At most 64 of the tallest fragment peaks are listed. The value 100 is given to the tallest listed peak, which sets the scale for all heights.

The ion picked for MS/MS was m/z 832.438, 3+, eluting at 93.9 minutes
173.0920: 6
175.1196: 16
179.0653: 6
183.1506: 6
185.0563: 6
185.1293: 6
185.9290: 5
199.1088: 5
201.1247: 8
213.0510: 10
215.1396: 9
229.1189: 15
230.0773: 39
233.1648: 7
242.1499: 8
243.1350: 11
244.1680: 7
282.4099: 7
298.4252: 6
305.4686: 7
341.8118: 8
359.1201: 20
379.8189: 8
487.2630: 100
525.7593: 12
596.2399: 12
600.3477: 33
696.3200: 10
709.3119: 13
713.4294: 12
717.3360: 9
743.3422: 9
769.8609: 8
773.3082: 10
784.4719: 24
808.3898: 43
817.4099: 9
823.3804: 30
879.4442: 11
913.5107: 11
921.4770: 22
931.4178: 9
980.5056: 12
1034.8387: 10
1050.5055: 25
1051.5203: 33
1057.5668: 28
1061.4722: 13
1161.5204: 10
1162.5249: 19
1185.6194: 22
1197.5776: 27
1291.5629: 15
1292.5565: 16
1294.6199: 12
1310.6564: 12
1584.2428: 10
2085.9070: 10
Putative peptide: LHDDDLVLEFIQGSEALLPQSR (90%)
Modifications: none
Formula: C110H175N29O37
Theoretical neutral mass: 2494.2704 Da
Measured neutral mass: 2494.292 Da
Peak identities:
- 175.1196: y1
- 185.1293: int(AL)
- 201.1247: int(DL-CO)
- 215.1396: int(LE-CO)
- 229.1189: int(DL)
- 242.1499: int(IQ)
- 243.1350: int(LE)
- 487.2630: y4
- 525.7593: b9^2
- 596.2399: b5
- 600.3477: y5
- 709.3119: b6
- 713.4294: y6
- 784.4719: y7
- 808.3898: b7
- 913.5107: y8
- 921.4770: b8
- 1050.5055: b9
- 1057.5668: y10
- 1185.6194: y11
- 1197.5776: b10
- 1310.6564: b11

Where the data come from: enzyme=trypsin. The experiment used HCD for fragmentation.